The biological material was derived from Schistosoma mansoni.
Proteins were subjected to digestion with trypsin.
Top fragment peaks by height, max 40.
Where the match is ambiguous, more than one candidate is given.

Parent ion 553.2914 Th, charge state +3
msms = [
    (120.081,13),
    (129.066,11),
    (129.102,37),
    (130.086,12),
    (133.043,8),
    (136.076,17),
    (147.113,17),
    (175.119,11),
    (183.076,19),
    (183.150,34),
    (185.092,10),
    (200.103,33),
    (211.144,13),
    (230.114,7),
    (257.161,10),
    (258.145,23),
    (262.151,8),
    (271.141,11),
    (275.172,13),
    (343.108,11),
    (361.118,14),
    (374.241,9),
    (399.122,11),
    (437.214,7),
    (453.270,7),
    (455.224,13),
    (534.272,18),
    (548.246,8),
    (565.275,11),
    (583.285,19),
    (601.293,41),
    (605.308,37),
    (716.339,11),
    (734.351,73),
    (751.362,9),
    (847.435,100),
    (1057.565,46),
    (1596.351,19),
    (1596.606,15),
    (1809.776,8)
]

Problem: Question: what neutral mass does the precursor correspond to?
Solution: Result 1656.852 Da; calc: (m/z − 1.00728) × 3.

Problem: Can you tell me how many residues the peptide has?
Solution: It contains 15 residues.

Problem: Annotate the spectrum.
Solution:
* 129.10 = y1-18
* 130.09 = y1-17
* 133.04 = immonium C(cam)
* 147.11 = y1
* 183.08 = b2-17
* 183.15 = internal-PL-28
* 200.10 = b2
* 211.14 = internal-PL
* 230.11 = internal-TQ
* 257.16 = y2-18
* 258.15 = y2-17
* 271.14 = b3
* 275.17 = y2
* 343.11 = internal-EAC(+57.02)-18
* 361.12 = internal-EAC(+57.02)
* 374.24 = y3
* 453.27 = internal-PLIE
* 455.22 = b5-18
* 534.27 = y4
* 583.29 = b6-18
* 601.29 = b6
* 605.31 = y5
* 716.34 = y6-18
* 734.35 = y6
* 847.44 = y7
* 1057.57 = y9

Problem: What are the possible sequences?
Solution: {"AQATTQPLIEAC(+57.02)VQK": "99%"}

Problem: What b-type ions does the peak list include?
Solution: b2, b3 and b6.